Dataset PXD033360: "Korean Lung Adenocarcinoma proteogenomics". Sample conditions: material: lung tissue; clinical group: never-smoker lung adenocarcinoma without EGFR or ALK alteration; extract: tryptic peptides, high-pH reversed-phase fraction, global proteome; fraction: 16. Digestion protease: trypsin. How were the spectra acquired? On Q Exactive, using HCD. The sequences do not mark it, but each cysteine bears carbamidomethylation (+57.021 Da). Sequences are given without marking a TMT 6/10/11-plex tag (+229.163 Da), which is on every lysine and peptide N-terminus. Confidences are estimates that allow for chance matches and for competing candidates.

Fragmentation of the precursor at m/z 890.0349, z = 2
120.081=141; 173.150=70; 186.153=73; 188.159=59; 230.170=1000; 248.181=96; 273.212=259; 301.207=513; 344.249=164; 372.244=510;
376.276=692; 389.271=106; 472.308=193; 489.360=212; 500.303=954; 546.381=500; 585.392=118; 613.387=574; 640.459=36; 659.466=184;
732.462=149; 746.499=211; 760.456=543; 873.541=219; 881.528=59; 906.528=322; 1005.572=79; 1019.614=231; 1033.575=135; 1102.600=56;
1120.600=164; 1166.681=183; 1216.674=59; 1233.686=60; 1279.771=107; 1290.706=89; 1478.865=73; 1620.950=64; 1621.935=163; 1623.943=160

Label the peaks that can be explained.
376.28 -> y1, 489.36 -> y2, 546.38 -> y3, 659.47 -> y4, 746.50 -> y5, 906.53 -> y6, 1019.61 -> y7, 1166.68 -> y8, 1279.77 -> y9, 1478.87 -> y11, 301.21 -> b1, 372.24 -> b2, 500.30 -> b3, 613.39 -> b4, 760.46 -> b5, 873.54 -> b6, 1033.58 -> b7, 1120.60 -> b8, 1233.69 -> b9, 1290.71 -> b10, 1102.60 -> b8-H2O, 273.21 -> a1, 344.25 -> a2, 472.31 -> a3, 585.39 -> a4, 732.46 -> a5, 1005.57 -> a7, 881.53 -> prec-NH3++, 120.08 -> F immonium, 230.17 -> cleaved tag

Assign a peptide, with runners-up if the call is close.
1. AAQLFLCSLGLK, 99%

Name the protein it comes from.
Endoribonuclease Dicer (DICER1, Q9UPY3), residues 1578 to 1589.

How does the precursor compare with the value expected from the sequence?
The calculated m/z comes out at 890.0338, for an error of +1.3 ppm.

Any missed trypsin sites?
None.

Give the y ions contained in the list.
y1, y2, y3, y4, y5, y6, y7, y8, y9 and y11.